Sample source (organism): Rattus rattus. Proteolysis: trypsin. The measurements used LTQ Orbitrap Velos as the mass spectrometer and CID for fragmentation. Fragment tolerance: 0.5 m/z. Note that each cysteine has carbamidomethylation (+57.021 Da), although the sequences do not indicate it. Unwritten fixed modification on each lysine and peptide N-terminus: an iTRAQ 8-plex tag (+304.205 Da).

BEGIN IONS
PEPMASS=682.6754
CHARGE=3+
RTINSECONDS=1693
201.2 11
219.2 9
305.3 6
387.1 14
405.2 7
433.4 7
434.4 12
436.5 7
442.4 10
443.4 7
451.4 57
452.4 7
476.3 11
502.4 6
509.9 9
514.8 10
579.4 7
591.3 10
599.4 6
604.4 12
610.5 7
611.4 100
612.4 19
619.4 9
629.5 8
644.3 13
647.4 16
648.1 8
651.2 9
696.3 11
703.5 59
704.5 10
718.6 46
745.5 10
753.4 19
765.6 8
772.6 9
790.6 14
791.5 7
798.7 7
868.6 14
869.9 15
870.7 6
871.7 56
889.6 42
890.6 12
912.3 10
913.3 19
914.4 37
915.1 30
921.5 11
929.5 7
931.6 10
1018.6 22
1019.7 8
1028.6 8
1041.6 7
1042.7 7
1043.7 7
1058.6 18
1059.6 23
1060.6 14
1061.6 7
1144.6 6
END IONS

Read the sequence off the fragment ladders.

From precursor m/z 682.6754 and charge 3+, the neutral mass comes to 2045.004 Da.

Reading from the C-terminal end, the y series starts at water plus a proton (19.018):
y1 451.4: +432.4 = K(+304.21)
y2 611.4: +160.0 = C(+57.02)
y? 868.6: +257.2 = possibly A + W, or C(+57.02) + P, or E + Q, or R + T (order not shown)
y? 1028.6: +160.0 = C(+57.02)
MH+ - last y ion: 1017.4 = a gap of unknown composition

b series (read from the N-terminus; start 1.007, a proton):
b2 476.3: +475.3 = possibly G + N, after taking off the terminal +304.21 (order not shown)
b3 604.4: +128.1 = Q
b4 703.5: +99.1 = V
b5 790.6: +87.1 = S
b6 889.6: +99.0 = V
b7 1018.6: +129.0 = E

Sequence with mass gaps: [475.3 Da]QVSVEC[257.2 Da]CK.

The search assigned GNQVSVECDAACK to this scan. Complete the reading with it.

The gap of 475.3 is (+304.21)-GN, calculated 475.270.
The gap of 257.2 is DAA, calculated 257.101.
Peptide mass: 2045.013 Da (calculated).

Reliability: confident
Fragment assignments:
ion	m/z
y(1) +K	451.4
y(2) +C	611.4
y(5) +DAA	868.6
y(6) +C	1028.6
y(6)++	514.8
y(7)++ +E	579.4
b(2) +GN	476.3
b(3) +Q	604.4
b(4) +V	703.5
b(5) +S	790.6
b(6) +V	889.6
b(7) +E	1018.6
b(7)++	509.9
b(9)++ +CD	647.4
b(11)++ +AA	718.6
b(12)++ +C	798.7
y(1)-H2O	433.4
y(1)-NH3	434.4
b(5)-H2O	772.6
b(6)-H2O++	436.5
y(1) iso1	452.4
y(2) iso1	612.4
b(4) iso1	704.5
b(5) iso1	791.5
b(6) iso1	890.6
b(7) iso1	1019.7